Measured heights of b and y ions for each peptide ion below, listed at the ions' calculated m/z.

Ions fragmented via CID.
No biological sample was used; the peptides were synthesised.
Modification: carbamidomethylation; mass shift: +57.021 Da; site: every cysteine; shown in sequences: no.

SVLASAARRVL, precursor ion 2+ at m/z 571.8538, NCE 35
187.108 = 297 = b2
231.170 = 24 = y2
300.192 = 380 = b3
307.708 = 36 = y5^2
343.227 = 166 = y6^2
371.229 = 131 = b4
378.722 = 48 = b8^2
387.271 = 297 = y3
422.262 = 226 = y8^2
456.772 = 999 = b9^2
458.261 = 119 = b5
478.804 = 226 = y9^2
506.307 = 535 = b10^2
528.338 = 95 = y10^2
529.298 = 71 = b6
543.373 = 143 = y4
600.335 = 36 = b7
614.410 = 71 = y5
685.447 = 83 = y6
756.436 = 523 = b8
772.479 = 119 = y7
843.516 = 107 = y8
912.537 = 12 = b9
956.600 = 59 = y9
1011.606 = 83 = b10

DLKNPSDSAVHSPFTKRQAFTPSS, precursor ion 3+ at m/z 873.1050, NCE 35
290.135 = 10 = y3
357.213 = 20 = b3
391.182 = 10 = y4
429.204 = 10 = b8^2
471.256 = 80 = b4
626.302 = 10 = b12^2
655.341 = 10 = b6
674.828 = 10 = b13^2
683.859 = 40 = y12^2
727.375 = 30 = y13^2
737.346 = 30 = y7
748.362 = 40 = b14^2
770.368 = 50 = b7
795.905 = 30 = y14^2
798.886 = 50 = b15^2
845.439 = 90 = y15^2
857.400 = 20 = b8
862.934 = 10 = b16^2
893.448 = 20 = y8
924.474 = 180 = y17^2
981.987 = 20 = y18^2
1021.543 = 20 = y9
1025.503 = 40 = y19^2
1027.505 = 10 = b10
1040.532 = 10 = b19^2
1074.029 = 999 = y20^2
1114.066 = 70 = b20^2
1122.590 = 90 = y10
1131.051 = 599 = y21^2
1164.564 = 80 = b11
1195.098 = 30 = y22^2
1366.711 = 40 = y12
1453.743 = 20 = y13

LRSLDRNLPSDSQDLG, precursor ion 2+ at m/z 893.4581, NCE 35
470.309 = 20 = b4
576.828 = 10 = b10^2
585.336 = 280 = b5
634.268 = 999 = y6
677.857 = 10 = b12^2
721.300 = 10 = y7
741.437 = 30 = b6
799.400 = 619 = b14^2
818.353 = 90 = y8
855.942 = 60 = b15^2
931.437 = 10 = y9
968.564 = 30 = b8
1201.581 = 210 = y11
1267.675 = 20 = b11
1516.724 = 20 = y14

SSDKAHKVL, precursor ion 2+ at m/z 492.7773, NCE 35
231.170 = 60 = y2
348.232 = 30 = y6^2
359.265 = 50 = y3
377.696 = 230 = b7^2
405.745 = 50 = y7^2
418.193 = 300 = b4
427.230 = 999 = b8^2
449.261 = 20 = y8^2
567.361 = 30 = y5
626.289 = 50 = b6
695.456 = 20 = y6
754.384 = 90 = b7

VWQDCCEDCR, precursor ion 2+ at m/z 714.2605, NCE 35
286.155 = 340 = b2
335.150 = 340 = y2
414.214 = 140 = b3
450.177 = 210 = y3
529.241 = 140 = b4
571.687 = 659 = y8^2
579.219 = 140 = y4
664.726 = 490 = y9^2
689.271 = 70 = b5
739.250 = 280 = y5
849.302 = 70 = b6
899.280 = 370 = y6
978.344 = 80 = b7
1014.307 = 999 = y7
1093.371 = 240 = b8
1142.366 = 869 = y8
1253.402 = 40 = b9

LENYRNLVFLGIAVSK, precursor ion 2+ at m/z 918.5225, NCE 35
333.213 = 115 = y3
357.177 = 33 = b3
404.250 = 311 = y4
417.758 = 33 = y8^2
501.772 = 16 = b8^2
517.334 = 98 = y5
520.240 = 33 = b4
523.834 = 16 = y10^2
574.356 = 377 = y6
575.306 = 115 = b9^2
580.856 = 49 = y11^2
631.848 = 147 = b10^2
658.906 = 82 = y12^2
660.359 = 426 = b11^2
676.341 = 98 = b5
687.440 = 279 = y7
716.901 = 180 = b12^2
740.438 = 49 = y13^2
752.420 = 279 = b13^2
790.384 = 180 = b6
797.459 = 622 = y14^2
801.954 = 115 = b14^2
834.508 = 639 = y8
845.470 = 147 = b15^2
861.981 = 131 = y15^2
903.468 = 491 = b7
933.577 = 164 = y9
1002.537 = 999 = b8
1046.661 = 49 = y10
1149.605 = 590 = b9
1160.704 = 115 = y11
1262.689 = 786 = b10
1316.805 = 65 = y12
1319.711 = 491 = b11
1432.795 = 737 = b12
1503.832 = 491 = b13
1593.911 = 33 = y14
1602.900 = 622 = b14
1689.932 = 164 = b15

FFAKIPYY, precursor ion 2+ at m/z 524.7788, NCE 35
182.081 = 410 = y1
295.144 = 390 = b2
342.192 = 20 = y5^2
345.145 = 30 = y2
352.710 = 20 = b6^2
366.181 = 50 = b3
377.710 = 80 = y6^2
434.242 = 519 = b7^2
442.197 = 539 = y3
451.245 = 50 = y7^2
494.276 = 80 = b4
555.281 = 50 = y4
607.360 = 180 = b5
683.376 = 80 = y5
704.413 = 40 = b6
754.413 = 999 = y6
867.476 = 649 = b7
901.482 = 50 = y7